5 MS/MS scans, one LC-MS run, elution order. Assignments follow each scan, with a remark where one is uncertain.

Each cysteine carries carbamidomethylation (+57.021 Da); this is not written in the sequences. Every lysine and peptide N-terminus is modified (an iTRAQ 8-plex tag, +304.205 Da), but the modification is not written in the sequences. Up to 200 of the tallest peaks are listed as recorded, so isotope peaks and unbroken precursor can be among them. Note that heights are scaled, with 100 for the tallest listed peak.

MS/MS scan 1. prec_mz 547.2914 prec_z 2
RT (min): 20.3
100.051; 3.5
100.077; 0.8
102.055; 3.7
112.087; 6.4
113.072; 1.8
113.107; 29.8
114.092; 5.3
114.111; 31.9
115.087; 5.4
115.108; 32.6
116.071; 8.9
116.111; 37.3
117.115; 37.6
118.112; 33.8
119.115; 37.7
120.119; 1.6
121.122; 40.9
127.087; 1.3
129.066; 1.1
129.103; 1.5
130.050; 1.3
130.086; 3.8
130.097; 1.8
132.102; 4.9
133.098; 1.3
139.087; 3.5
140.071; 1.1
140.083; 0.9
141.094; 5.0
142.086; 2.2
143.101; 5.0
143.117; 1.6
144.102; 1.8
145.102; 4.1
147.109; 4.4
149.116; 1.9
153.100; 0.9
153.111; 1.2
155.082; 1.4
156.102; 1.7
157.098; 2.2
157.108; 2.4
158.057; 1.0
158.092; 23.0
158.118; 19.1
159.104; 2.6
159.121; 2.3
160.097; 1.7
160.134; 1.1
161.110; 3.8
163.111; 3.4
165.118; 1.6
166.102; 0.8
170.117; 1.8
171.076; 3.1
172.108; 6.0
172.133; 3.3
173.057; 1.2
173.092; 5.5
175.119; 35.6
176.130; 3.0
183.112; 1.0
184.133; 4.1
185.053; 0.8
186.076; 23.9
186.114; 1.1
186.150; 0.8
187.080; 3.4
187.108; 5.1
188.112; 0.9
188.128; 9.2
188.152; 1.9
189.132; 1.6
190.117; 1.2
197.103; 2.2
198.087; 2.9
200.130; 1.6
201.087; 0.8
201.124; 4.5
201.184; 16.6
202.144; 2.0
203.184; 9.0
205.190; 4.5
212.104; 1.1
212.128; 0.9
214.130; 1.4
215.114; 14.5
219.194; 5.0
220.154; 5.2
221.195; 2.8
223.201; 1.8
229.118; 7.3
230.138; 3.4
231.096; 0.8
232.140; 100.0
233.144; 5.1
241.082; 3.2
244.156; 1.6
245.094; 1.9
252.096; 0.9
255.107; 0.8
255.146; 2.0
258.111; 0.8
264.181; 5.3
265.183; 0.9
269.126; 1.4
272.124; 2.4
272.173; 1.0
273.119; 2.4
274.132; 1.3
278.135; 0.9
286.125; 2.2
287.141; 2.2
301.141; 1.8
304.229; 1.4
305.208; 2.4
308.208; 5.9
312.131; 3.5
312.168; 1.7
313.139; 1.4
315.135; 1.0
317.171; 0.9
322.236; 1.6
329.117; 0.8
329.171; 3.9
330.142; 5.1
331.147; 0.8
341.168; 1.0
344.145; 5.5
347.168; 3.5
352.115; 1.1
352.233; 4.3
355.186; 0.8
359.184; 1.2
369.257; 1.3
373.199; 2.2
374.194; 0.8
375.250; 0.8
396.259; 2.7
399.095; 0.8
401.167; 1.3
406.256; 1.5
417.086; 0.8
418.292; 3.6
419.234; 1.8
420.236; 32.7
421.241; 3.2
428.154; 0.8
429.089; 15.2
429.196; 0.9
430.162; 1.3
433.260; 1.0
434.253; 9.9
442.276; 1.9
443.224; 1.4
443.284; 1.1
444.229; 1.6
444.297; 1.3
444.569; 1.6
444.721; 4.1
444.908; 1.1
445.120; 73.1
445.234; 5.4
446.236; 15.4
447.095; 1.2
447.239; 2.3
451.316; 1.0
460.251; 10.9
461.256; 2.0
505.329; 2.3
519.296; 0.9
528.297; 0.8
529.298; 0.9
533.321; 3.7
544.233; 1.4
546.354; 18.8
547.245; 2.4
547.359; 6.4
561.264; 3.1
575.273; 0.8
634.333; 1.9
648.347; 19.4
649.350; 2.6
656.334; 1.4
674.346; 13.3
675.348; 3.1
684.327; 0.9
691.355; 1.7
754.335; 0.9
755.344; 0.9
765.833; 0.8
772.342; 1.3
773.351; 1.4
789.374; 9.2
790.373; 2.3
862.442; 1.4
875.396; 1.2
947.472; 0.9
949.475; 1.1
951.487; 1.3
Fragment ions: y2 = 232.140; tag reporter = 121.122; tag reporter = 119.115; tag reporter = 117.115; tag reporter = 116.111; y1 = 175.119; tag reporter = 118.112; b1 = 420.236; tag reporter = 115.108; tag reporter = 114.111; tag reporter = 113.107; y1-17 = 158.092; b3 = 648.347; y4 = 446.236; y2-17 = 215.114; y6 = 674.346; imm R-17 = 112.087; y3-17 = 330.142; y2 13C = 233.144; b2 = 533.321; y3 = 347.168; b1 13C = 421.241; y5 = 561.264; y6 13C = 675.348; b3 13C = 649.350; whole tag = 305.208; y1-18 = 157.108; internal VDG = 272.124; y4 13C = 447.239; a2 = 505.329; tag reporter = 120.119; y2-18 = 214.130; b5 = 862.442; y5-17 = 544.233; y6-18 = 656.334; y3-17 13C = 331.147
Interpretation: DLDVDGR - highly likely

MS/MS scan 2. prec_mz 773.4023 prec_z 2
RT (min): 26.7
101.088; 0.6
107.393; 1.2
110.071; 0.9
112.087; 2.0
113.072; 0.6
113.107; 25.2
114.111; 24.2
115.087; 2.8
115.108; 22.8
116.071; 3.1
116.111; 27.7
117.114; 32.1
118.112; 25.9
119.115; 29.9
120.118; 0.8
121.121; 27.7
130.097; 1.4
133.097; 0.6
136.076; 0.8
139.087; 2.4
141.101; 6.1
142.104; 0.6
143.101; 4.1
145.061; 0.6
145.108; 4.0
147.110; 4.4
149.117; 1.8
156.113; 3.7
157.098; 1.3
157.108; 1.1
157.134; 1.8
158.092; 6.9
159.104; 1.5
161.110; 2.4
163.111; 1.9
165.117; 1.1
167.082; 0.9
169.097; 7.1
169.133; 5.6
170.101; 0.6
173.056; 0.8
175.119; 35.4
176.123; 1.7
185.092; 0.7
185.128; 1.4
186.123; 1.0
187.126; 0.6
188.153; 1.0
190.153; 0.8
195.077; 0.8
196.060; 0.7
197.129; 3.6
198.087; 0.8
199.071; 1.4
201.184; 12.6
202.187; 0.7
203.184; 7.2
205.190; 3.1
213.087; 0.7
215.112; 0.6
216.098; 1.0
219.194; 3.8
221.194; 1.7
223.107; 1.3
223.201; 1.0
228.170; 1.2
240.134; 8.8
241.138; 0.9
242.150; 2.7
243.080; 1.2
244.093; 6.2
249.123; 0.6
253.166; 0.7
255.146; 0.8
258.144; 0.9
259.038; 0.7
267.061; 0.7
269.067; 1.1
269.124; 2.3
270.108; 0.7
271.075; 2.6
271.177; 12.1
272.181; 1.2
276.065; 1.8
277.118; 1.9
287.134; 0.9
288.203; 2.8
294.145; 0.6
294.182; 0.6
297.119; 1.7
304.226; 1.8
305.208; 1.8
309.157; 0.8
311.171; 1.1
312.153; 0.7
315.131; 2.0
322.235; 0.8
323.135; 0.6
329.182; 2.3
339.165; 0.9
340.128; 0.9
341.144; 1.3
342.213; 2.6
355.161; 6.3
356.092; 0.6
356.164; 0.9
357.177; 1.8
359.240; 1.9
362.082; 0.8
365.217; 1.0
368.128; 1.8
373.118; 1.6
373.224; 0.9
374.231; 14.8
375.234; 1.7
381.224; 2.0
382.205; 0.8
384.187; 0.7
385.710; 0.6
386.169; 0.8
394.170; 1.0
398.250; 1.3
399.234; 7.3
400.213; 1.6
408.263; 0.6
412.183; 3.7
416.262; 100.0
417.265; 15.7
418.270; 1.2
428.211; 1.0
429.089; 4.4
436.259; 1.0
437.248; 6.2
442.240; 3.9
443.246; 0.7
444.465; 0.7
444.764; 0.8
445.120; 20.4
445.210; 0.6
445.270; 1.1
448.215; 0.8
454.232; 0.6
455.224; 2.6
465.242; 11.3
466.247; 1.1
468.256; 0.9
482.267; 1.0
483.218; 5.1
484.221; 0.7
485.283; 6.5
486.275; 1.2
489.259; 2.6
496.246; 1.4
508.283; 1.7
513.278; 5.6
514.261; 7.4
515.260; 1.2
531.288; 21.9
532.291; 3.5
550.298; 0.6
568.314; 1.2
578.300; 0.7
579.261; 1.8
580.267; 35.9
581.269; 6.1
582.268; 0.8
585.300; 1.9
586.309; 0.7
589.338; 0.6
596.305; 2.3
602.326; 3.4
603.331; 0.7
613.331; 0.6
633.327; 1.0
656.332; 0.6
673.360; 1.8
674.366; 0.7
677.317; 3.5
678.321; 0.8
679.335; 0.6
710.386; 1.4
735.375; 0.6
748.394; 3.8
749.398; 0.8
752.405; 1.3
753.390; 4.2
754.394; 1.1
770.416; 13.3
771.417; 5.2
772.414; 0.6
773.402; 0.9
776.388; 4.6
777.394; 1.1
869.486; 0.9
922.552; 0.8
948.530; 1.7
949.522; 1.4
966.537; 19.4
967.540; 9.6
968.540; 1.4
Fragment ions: none made
Interpretation: no reliable match

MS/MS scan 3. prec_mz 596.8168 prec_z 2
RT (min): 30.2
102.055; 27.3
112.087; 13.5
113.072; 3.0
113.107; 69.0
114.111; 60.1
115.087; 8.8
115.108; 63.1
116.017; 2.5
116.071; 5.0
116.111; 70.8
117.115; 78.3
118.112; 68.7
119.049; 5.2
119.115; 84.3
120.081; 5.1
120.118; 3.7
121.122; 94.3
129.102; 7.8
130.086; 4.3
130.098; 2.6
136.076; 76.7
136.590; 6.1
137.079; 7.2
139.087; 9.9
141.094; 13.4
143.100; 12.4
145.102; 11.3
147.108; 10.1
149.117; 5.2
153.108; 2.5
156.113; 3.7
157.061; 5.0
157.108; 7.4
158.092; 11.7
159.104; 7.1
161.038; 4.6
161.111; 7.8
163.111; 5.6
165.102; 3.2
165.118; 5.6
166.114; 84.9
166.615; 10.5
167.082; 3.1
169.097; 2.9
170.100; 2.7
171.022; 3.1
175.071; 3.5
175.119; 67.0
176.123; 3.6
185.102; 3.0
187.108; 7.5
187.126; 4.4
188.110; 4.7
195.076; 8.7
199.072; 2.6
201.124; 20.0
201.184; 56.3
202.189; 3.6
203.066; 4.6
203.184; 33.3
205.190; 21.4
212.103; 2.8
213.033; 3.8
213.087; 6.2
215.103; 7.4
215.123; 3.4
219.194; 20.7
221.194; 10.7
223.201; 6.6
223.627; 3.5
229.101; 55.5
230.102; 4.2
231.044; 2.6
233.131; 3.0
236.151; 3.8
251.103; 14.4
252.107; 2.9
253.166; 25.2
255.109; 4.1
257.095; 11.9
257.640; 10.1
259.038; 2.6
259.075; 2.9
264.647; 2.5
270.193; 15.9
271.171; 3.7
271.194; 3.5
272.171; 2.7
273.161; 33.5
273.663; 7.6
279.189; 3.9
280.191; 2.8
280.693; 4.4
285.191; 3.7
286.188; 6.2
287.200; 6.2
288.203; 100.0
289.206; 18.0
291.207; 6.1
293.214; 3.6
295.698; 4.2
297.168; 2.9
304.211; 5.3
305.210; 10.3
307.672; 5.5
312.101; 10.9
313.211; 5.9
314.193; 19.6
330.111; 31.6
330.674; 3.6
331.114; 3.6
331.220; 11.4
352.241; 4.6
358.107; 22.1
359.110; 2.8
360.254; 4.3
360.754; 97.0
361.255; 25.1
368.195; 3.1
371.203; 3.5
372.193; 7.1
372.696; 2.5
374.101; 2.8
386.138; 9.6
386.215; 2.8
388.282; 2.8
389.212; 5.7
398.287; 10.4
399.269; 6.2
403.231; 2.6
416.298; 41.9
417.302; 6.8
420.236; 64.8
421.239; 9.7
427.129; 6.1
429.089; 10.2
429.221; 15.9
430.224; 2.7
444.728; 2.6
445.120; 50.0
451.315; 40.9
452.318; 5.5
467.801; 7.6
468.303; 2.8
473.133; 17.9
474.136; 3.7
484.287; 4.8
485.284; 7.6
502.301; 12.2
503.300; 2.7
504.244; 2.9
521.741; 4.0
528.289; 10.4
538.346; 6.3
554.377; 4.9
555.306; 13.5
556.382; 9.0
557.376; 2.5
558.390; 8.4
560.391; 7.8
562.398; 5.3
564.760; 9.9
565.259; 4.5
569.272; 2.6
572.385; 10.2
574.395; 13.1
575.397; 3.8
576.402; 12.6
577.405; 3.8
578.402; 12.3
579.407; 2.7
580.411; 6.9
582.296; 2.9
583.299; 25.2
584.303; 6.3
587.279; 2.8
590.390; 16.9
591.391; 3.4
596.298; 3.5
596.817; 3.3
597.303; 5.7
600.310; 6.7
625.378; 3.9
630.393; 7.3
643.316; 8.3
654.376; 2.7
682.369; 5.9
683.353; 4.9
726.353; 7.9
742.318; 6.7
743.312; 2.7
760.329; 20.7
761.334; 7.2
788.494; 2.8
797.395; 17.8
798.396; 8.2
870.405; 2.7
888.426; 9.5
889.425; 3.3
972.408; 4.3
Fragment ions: none made
Interpretation: no confident match

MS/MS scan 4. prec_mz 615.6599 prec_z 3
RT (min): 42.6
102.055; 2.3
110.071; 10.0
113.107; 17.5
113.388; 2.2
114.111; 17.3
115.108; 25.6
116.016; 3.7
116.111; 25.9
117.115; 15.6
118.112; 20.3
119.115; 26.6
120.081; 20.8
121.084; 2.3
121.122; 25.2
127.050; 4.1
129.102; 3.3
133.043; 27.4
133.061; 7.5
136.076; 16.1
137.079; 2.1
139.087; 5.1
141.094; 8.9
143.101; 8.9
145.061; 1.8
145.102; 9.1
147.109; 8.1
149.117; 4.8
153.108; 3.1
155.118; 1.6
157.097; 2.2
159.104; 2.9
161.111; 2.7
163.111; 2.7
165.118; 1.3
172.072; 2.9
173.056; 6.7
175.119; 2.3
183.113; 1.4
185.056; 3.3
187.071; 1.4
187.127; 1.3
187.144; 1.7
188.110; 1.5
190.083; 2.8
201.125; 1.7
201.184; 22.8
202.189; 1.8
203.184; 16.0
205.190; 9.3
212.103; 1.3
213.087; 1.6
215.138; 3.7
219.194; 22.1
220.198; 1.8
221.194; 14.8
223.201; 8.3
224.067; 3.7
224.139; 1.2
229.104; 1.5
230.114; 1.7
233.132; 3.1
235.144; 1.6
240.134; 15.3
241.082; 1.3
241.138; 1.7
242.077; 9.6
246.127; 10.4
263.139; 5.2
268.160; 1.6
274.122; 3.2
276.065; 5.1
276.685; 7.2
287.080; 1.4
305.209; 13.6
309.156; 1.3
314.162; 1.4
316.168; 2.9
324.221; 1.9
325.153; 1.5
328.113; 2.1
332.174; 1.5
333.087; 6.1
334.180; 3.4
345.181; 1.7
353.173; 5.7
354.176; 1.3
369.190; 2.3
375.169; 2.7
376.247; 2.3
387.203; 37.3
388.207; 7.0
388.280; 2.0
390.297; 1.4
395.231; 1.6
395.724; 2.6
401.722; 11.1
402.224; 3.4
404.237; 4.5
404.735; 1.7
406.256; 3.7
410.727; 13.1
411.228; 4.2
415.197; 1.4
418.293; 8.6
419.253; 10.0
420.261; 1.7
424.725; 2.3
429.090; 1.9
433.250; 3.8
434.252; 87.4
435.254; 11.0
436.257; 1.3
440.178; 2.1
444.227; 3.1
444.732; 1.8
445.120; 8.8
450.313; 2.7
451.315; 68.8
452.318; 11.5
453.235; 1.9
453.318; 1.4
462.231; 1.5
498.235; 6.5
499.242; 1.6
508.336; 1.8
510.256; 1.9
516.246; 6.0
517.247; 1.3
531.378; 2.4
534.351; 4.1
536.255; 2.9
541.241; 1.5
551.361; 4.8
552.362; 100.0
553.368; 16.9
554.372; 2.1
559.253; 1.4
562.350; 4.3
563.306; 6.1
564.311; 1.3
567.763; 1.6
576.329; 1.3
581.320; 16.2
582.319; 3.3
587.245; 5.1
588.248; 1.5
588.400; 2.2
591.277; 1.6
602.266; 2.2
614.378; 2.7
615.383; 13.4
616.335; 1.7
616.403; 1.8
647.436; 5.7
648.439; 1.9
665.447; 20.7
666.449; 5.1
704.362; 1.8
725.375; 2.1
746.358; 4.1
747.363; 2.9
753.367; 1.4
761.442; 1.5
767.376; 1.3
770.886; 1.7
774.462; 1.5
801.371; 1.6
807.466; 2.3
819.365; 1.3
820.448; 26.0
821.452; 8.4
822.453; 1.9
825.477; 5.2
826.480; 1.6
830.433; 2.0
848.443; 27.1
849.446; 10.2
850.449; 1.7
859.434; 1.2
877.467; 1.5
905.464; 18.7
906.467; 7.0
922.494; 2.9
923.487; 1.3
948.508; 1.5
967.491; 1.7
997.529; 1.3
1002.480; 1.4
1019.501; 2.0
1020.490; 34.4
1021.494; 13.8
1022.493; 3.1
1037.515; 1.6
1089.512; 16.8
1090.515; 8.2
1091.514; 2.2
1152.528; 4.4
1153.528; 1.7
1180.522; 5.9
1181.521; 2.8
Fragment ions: none made
Interpretation: none found

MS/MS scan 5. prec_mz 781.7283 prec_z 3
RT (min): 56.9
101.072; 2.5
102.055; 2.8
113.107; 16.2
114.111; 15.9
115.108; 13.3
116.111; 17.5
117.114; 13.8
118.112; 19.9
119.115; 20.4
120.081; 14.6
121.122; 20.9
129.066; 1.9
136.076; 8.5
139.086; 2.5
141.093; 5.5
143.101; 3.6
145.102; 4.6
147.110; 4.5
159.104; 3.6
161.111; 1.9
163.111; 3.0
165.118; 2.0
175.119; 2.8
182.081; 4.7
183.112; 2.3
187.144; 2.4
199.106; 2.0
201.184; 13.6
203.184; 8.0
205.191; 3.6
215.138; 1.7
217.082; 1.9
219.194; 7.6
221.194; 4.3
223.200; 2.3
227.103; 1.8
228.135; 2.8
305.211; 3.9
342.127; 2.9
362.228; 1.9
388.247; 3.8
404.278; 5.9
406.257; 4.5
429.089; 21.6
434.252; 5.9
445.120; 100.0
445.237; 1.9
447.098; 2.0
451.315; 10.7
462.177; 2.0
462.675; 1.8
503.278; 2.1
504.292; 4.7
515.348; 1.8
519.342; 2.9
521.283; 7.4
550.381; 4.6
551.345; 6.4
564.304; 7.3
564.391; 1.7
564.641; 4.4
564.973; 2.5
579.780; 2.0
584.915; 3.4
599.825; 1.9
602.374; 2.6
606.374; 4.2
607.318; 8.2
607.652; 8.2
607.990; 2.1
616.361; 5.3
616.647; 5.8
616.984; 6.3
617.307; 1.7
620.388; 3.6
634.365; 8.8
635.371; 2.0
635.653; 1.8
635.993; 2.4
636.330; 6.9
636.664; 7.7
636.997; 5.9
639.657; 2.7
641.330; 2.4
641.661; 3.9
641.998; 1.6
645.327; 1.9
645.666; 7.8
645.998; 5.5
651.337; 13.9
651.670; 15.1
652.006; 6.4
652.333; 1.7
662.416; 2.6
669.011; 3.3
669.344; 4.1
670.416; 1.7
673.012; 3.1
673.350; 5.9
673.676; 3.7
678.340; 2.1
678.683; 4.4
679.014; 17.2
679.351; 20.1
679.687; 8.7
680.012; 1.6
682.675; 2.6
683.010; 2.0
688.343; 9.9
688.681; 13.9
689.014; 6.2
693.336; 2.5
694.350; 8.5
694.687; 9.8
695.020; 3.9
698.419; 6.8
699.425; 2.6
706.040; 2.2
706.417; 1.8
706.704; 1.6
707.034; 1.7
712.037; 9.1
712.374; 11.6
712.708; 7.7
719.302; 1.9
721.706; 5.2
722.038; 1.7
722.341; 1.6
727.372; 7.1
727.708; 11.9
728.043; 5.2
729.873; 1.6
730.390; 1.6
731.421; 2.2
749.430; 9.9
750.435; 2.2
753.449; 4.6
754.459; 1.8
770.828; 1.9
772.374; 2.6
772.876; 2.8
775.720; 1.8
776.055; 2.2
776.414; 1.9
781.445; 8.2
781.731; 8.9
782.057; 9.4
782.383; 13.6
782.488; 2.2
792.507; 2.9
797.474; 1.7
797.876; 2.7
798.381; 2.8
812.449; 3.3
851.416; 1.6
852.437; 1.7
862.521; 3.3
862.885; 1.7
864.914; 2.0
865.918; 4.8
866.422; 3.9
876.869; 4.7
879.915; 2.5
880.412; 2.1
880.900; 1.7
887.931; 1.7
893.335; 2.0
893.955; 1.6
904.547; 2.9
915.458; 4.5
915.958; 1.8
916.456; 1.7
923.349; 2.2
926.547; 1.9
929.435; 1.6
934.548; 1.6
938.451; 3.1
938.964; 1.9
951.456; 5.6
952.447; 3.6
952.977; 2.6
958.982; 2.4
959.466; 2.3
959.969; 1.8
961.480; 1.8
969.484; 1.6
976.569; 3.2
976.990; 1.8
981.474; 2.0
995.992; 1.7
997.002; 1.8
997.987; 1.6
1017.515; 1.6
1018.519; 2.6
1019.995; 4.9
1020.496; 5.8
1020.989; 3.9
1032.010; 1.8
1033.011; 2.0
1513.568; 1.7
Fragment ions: none made
Interpretation: unknown

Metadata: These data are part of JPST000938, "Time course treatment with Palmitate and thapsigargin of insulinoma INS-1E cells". Material from Rattus rattus was analysed. Digestion: trypsin. MS2 spectra: HCD, acquired on LTQ Orbitrap Velos.